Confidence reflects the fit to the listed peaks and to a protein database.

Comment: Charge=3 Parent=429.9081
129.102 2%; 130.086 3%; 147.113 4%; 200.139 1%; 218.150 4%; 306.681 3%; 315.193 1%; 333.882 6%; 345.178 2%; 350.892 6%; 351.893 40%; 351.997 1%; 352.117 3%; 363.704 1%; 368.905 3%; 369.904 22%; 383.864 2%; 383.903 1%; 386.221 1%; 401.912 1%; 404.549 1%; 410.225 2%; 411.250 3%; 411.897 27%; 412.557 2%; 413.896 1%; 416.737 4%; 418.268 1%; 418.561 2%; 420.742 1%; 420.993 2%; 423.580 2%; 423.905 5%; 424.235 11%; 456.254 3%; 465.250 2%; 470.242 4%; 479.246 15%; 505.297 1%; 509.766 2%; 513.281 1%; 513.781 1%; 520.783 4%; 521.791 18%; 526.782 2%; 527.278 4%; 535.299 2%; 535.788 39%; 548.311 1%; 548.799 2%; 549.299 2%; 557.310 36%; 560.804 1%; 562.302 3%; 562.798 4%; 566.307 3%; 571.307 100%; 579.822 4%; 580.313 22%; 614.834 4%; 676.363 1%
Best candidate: RLGERNGSSLAK
Confidence: 0.99
Molecular formula: C52H94N20O18
Calculated monoisotopic mass: 1286.7055 Da
Cleavages seen: 10 of 11
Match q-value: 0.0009
Source protein: Histone H1.10 (H1-10, Q92522)
Position in protein: 58-69
Observed mass: 1286.702 Da
Marked peaks: 147.113 is y1+, 218.150 is y2+, 418.268 is y4+, 505.297 is y5+, 676.363 is y7+, 416.737 is y8++, 509.766 is y10++, 566.307 is y11++, 456.254 is b4+, 306.681 is b5++, 363.704 is b6++, 479.246 is b9++, 535.788 is b10++, 571.307 is b11++, 129.102 is y1-H2O+, 130.086 is y1-NH3+, 200.139 is y2-H2O+, 557.310 is y11-H2O++, 470.242 is b9-H2O++, 526.782 is b10-H2O++, 527.278 is b10-NH3++, 562.302 is b11-H2O++, 562.798 is b11-NH3++, 423.905 is prec-H2O+++, 424.235 is prec-NH3+++, 345.178 is internal-GSSL

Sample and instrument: The sample originates from Homo sapiens. Recorded for this sample: material: peripheral blood mononuclear cells; clinical group: acute myeloid leukemia; extract: HLA-bound peptides (immunoprecipitation). Enzyme: none (no digestion step). For these spectra the fragmentation method was CID.